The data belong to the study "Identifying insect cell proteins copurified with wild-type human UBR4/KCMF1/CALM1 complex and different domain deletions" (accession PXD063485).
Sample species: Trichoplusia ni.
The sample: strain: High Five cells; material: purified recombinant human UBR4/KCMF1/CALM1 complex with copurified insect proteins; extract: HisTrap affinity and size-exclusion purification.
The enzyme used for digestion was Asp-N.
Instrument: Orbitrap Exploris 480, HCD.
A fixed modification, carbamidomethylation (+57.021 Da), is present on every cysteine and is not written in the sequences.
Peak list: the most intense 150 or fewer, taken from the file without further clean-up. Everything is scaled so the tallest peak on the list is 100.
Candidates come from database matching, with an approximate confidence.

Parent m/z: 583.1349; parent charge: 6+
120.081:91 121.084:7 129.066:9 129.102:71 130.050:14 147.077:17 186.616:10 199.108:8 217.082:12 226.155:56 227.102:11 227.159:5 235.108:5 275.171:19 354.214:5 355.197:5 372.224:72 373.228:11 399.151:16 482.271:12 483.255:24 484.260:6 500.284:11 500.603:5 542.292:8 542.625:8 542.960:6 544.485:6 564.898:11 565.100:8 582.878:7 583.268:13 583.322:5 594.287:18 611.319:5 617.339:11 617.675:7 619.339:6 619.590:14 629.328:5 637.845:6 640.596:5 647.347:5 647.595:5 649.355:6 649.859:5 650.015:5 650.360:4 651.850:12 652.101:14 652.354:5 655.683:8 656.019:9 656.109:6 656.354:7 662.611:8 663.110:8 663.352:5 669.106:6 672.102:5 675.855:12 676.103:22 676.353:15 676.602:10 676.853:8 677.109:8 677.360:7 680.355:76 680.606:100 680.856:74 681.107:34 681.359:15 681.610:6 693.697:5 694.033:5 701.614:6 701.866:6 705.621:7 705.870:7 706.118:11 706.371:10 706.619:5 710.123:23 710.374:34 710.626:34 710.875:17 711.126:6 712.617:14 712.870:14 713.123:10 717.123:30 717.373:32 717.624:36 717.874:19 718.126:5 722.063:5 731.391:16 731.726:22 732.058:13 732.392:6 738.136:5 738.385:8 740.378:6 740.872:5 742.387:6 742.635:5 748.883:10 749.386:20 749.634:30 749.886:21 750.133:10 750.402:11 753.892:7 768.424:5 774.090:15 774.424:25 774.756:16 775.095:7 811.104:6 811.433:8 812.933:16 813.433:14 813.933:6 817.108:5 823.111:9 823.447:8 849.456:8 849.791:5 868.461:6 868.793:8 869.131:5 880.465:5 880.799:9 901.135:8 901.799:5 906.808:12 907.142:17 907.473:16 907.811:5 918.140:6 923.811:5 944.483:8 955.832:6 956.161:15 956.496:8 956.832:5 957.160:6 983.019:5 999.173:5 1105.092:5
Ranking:
1. DEWRPAERVTQKKPKDNLKPEGDFEQPKQ | 99%
Elemental formula: C153H241N45O49
Calculated mass: 3492.7750 Da
Mass error: -2.6 ppm
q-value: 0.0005
Source protein: Titin isoform X1 (LOC113495447, A0A7E5VNR1)
Peak labels: 120.081 [immonium F] | 121.084 [immonium F iso1] | 129.066 [y1-H2O] | 130.050 [y1-NH3] | 147.077 [y1] | 186.616 [y3^2] | 217.082 [a2] | 275.171 [y2] | 354.214 [y3-H2O] | 355.197 [y3-NH3] | 372.224 [y3] | 373.228 [y3 iso1] | 399.151 [internal PEGD] | 482.271 [y4-H2O] | 483.255 [y4-NH3] | 484.260 [y4-NH3 iso1] | 500.284 [y4] | 542.292 [b13^3] | 542.625 [b13^3 iso1] | 542.960 [b13^3 iso2] | 611.319 [y5-H2O] | 617.339 [b15^3] | 617.675 [b15^3 iso1] | 629.328 [y5] | 655.683 [b16^3] | 656.019 [b16^3 iso1] | 656.354 [b16^3 iso2] | 693.697 [b17^3] | 694.033 [b17^3 iso1] | 731.391 [b18^3] | 731.726 [b18^3 iso1] | 732.058 [b18^3 iso2] | 732.392 [b18^3 iso3] | 740.378 [b12-NH3^2] | 748.883 [b12^2] | 774.090 [b19^3] | 774.424 [b19^3 iso1] | 774.756 [b19^3 iso2] | 775.095 [b19^3 iso3] | 812.933 [b13^2] | 813.433 [b13^2 iso1] | 813.933 [b13^2 iso2] | 849.456 [b21^3] | 849.791 [b21^3 iso1] | 868.461 [b22^3] | 868.793 [b22^3 iso1] | 869.131 [b22^3 iso2] | 906.808 [b23^3] | 907.142 [b23^3 iso1] | 907.473 [b23^3 iso2] | 907.811 [b23^3 iso3] | 955.832 [b24^3] | 956.161 [b24^3 iso1] | 956.496 [b24^3 iso2] | 956.832 [b24^3 iso3] | 983.019 [b16^2]